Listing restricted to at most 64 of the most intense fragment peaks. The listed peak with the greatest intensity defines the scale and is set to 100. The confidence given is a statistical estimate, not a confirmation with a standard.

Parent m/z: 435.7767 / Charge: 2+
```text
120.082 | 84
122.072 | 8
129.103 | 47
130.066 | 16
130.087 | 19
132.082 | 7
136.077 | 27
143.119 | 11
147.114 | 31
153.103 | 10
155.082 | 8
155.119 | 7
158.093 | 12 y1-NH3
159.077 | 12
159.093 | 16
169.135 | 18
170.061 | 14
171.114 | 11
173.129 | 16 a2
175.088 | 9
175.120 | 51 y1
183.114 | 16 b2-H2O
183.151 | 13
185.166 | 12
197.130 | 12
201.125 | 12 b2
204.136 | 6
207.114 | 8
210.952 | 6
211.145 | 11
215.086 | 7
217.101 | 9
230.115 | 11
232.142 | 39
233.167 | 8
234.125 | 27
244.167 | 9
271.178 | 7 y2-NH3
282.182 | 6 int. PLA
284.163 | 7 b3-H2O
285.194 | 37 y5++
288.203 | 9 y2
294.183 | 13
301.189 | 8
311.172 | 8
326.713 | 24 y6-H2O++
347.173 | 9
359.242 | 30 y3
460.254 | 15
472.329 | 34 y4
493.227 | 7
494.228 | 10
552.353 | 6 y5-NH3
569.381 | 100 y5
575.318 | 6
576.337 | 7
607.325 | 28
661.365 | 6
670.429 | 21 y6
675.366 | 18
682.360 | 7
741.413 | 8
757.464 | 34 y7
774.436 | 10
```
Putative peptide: LSTPLALR
How sure: almost certain
PTMs: none
Error: +6.2 ppm
Share of listed intensity explained: 38%
Backbone bonds with an ion: 7 of 7
Residues the ladder does not order: none

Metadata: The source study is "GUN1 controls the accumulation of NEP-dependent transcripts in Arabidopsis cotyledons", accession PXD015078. Origin (species): Arabidopsis thaliana. Sample conditions: strain: Col-0; genotype: wild type; material: seedlings (cotyledons); treatment: lincomycin; time: 6 days after sowing; extract: soluble protein fraction. The enzyme used for digestion was trypsin. The instrument in this experiment was Q Exactive.